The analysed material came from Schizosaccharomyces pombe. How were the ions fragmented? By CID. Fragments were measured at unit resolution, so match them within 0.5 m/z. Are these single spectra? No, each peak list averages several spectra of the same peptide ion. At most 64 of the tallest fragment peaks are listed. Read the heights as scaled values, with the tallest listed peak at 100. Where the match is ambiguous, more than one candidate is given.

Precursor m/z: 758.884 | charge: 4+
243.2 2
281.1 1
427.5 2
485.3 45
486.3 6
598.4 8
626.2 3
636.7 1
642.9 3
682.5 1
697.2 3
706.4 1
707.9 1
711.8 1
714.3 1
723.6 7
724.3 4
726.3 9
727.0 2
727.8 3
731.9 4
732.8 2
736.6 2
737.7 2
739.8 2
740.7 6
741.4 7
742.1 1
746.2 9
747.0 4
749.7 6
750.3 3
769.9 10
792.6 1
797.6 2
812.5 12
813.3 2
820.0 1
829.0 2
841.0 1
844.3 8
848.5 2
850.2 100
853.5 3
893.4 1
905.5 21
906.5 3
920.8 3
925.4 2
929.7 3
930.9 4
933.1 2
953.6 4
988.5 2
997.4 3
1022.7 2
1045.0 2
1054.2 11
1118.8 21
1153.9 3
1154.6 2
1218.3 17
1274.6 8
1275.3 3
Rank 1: NQYVAWHGASAVYHPQPSLEAQLPAAAR, 99%
PTMs: none | Molecular formula: C137H202N40O39 | Monoisotopic mass: 3031.5053 Da | Taxon: Schizosaccharomyces pombe
Assignments: {"y5": 485.3, "y6": 598.4, "y7": 726.3, "y26 3+": 930.9, "b12 2+": 642.9, "b13 2+": 724.3, "b16 2+": 905.5, "b18 2+": 997.4, "b19 2+": 1054.2, "b20 2+": 1118.8, "b20 3+": 746.2, "b21 3+": 769.9, "b22 2+": 1218.3, "b22 3+": 812.5, "b23 2+": 1274.6, "b23 3+": 850.2, "b23-H2O 3+": 844.3, "y5 isotope": 486.3}